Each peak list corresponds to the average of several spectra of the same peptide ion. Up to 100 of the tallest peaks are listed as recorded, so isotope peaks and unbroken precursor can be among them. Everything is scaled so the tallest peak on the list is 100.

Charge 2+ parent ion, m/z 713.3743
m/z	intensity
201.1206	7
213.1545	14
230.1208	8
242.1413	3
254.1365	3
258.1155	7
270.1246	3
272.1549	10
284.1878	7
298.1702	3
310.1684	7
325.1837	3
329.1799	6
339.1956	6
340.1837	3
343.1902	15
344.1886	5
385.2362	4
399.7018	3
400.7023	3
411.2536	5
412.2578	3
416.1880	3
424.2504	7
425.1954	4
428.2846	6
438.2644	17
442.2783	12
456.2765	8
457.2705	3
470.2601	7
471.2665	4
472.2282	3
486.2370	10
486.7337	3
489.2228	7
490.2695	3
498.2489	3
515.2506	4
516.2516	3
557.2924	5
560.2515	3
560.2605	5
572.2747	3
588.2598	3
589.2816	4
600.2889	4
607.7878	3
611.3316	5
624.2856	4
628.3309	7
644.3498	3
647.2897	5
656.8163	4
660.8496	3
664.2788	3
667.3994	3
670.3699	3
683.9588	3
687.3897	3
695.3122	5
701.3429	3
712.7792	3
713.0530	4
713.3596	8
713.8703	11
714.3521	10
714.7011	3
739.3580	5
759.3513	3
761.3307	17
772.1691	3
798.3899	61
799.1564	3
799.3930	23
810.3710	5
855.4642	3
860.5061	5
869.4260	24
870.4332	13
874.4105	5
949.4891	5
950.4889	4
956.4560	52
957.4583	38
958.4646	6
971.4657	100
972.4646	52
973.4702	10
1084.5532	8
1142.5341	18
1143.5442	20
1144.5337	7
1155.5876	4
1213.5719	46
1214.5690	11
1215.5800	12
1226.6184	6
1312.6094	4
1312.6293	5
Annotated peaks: 310.1684: y2 +YK | 425.1954: y3 +D | 588.2598: y4 +Y | 701.3429: y5 +L | 798.3899: y6 +P | 399.7018: y6++ | 869.4260: y7 +A | 956.4560: y8 +S | 1142.5341: y9 +W | 1213.5719: y10 +A | 1312.6293: y11 +V | 656.8163: y11++ | 213.1545: b2 +IV | 284.1878: b3 +A | 470.2601: b4 +W | 557.2924: b5 +S | 628.3309: b6 +A | 442.2783: a4 | 713.3596: precursor++ | 416.1880: internal-AWSA | 489.2228: internal-PLYD | 471.2665: b4 13C | 713.8703: precursor++ 13C | 799.3930: y6 13C | 870.4332: y7 13C | 957.4583: y8 13C | 958.4646: y8 13C2 | 1143.5442: y9 13C | 1144.5337: y9 13C2 | 1214.5690: y10 13C | 1215.5800: y10 13C2
Matches:
* IVAWSAPLYDYK	0.99
Mods: none; Theoretical neutral mass: 1424.7340 Da; Matched intensity: 48%; Residues the ladder does not order: Y11-K12

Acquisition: The biological source of the sample is Zea mays. The fragments were produced by CID.